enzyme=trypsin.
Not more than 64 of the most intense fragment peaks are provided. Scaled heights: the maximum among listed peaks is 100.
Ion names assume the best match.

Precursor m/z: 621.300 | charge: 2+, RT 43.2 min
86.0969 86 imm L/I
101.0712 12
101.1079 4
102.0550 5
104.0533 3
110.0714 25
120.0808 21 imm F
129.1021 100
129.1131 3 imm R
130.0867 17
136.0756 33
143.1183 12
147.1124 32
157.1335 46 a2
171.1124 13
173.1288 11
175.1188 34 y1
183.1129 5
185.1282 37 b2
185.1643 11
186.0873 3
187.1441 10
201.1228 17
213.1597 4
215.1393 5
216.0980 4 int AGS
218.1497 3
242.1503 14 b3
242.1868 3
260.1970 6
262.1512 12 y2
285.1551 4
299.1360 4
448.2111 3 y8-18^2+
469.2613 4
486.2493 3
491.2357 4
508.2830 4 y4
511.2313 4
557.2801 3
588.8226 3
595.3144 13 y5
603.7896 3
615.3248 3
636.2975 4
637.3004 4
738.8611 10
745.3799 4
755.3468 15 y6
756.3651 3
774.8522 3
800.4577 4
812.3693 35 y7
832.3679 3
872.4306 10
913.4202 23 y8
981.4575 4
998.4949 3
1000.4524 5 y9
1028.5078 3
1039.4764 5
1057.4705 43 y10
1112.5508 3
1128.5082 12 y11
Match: LAGSTGC[+57.0215]SFVSR [secure, 99%]
Modifications: carbamidomethylation on C7
Theoretical neutral mass: 1240.5870 Da
Explained intensity: 49%
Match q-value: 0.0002
Order taken from the database: F9-V10